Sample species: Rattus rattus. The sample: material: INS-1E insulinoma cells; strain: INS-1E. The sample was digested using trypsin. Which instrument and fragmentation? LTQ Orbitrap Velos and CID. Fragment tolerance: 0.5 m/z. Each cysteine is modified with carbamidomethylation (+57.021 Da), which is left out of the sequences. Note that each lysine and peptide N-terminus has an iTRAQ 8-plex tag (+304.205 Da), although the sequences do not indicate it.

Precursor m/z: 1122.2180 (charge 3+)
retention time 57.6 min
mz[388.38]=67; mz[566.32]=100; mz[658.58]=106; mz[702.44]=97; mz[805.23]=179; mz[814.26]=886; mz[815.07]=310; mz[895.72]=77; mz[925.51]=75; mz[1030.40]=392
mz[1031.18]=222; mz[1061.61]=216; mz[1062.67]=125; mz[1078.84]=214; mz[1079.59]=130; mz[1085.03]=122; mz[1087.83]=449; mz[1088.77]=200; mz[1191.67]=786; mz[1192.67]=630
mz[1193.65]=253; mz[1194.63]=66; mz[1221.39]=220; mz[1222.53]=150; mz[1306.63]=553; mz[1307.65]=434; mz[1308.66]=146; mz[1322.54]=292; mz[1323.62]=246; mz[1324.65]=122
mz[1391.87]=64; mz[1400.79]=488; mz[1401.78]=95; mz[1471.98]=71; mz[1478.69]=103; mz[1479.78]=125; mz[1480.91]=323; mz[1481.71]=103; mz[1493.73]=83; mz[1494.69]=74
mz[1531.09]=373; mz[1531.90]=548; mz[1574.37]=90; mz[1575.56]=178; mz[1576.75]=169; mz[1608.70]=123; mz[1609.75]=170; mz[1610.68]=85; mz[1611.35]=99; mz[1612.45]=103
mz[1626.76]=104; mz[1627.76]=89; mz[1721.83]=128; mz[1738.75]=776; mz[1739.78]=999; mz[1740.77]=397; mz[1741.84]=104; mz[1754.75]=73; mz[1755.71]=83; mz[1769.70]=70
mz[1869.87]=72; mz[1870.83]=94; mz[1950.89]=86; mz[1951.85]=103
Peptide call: TCPYVSFRVPDYPGDDGSVFVRPSTEL
Conf.: highly likely
PTMs: only the fixed ones | Formula: C144[13C]7H226N37[15N]O47S | Theoretical neutral mass: 3363.6388 Da | Precursor mass error: -2.0 ppm | Explained intensity: 53% | Backbone bonds with an ion: 10 of 26 | Neutral mass: 3363.632 Da | Residues the ladder does not order: T1-C2, P3-V5, S6-R8, P10-D11, G14-D15, G17-V21, R22-L27
Assigned peaks: 566.32 (b2), 658.58 (b8++), 702.44 (y6), 814.26 (y22+++ or b11++), 925.51 (b5), 1030.40 (b15++), 1087.83 (b16++), 1191.67 (y11), 1192.67 (y11 isotope), 1306.63 (y12), 1307.65 (y12 isotope), 1471.98 (y26-NH3++), 1478.69 (y14), 1575.56 (y15), 1576.75 (y15 isotope), 1609.75 (b11-NH3), 1610.68 (b11-NH3 isotope), 1626.76 (b11), 1627.76 (b11 isotope), 1721.83 (y16-NH3), 1738.75 (y16), 1739.78 (y16 isotope), 1869.87 (b13-NH3), 1870.83 (b13-NH3 isotope), 1950.89 (y18), 1951.85 (y18 isotope)